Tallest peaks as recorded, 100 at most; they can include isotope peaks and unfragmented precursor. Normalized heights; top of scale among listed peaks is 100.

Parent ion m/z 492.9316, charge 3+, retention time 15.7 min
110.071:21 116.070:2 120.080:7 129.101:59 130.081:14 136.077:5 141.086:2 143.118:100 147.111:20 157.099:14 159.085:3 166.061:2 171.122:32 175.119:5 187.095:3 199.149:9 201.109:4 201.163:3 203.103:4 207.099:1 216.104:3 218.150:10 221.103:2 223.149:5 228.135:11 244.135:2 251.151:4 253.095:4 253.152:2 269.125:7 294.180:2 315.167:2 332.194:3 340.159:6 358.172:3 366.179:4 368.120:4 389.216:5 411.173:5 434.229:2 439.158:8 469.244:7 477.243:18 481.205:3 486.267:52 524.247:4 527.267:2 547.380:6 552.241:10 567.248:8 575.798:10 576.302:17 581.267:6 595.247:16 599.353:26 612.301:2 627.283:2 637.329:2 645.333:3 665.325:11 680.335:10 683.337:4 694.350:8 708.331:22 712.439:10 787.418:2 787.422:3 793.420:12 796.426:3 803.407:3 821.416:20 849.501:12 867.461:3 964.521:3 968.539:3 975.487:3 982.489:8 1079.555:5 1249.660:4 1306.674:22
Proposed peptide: AVGVADDHILPGNAK 0.99
Calculated monoisotopic mass: 1475.7732 Da
Mass error: -0.2 ppm
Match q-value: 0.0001
Precursor neutral mass: 1475.773 Da
What each peak is: immonium H (110.071); y1-H2O (129.101); a2 (143.118); y1 (147.111); int VG (157.099); y2 (218.150); b3 (228.135); int HI (251.151); int DH (253.095); int PGN (269.125); y3-NH3 (315.167); y3 (332.194); int DHI (366.179); int DDH (368.120); y4 (389.216); int ADDH (439.158); y5-NH3 (469.244); int DDHI (481.205); y5 (486.267); y11^2 (575.798); y6 (599.353); y13-NH3^2 (645.333); y7 (712.439); y8 (849.501); y9 (964.521); y10 (1079.555); y12 (1249.660); y13 (1306.674)

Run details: Proteolytic enzyme: trypsin.